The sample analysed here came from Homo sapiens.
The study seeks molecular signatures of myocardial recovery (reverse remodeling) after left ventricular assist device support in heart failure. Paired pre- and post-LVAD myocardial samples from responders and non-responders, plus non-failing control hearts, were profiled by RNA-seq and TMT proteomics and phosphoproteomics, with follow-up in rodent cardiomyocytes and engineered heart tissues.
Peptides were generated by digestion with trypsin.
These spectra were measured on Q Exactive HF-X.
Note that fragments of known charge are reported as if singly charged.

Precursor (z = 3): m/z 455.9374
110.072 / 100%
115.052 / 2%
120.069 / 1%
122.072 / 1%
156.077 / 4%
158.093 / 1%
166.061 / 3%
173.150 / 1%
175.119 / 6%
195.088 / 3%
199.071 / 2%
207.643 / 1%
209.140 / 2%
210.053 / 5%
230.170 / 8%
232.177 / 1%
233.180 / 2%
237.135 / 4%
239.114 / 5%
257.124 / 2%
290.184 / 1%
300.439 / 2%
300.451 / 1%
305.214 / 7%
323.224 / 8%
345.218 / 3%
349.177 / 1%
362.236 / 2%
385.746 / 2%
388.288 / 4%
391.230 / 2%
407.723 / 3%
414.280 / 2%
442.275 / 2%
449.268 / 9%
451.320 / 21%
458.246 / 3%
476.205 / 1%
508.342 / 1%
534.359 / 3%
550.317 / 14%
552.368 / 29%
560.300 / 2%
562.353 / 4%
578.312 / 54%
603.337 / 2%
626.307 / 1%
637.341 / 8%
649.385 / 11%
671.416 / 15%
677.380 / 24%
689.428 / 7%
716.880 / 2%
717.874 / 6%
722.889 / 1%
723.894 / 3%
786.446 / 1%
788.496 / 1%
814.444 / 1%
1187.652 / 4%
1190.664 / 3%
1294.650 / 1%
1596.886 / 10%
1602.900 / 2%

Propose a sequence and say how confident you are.
(tmtpro)-GSEVHTK(tmtpro)
Match probability: 99%
Alternatives: n/a

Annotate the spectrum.
Imm-H 110.072
int(VH-CO) 209.140
int(VH) 237.135
int(HT) 239.114
cleaved tag 305.214
y3++ 345.218
b1 362.236
y4-H2O++ 385.746
b5++ 407.723
b2 449.268
y1 451.320
b6++ 458.246
y2-H2O 534.359
a3 550.317
y2 552.368
b3-H2O 560.300
b3 578.312
a4 649.385
y3-H2O 671.416
b4 677.380
y3 689.428
a5 786.446
y4 788.496
b5 814.444

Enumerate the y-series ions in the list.
y1, y2, y3 and y4.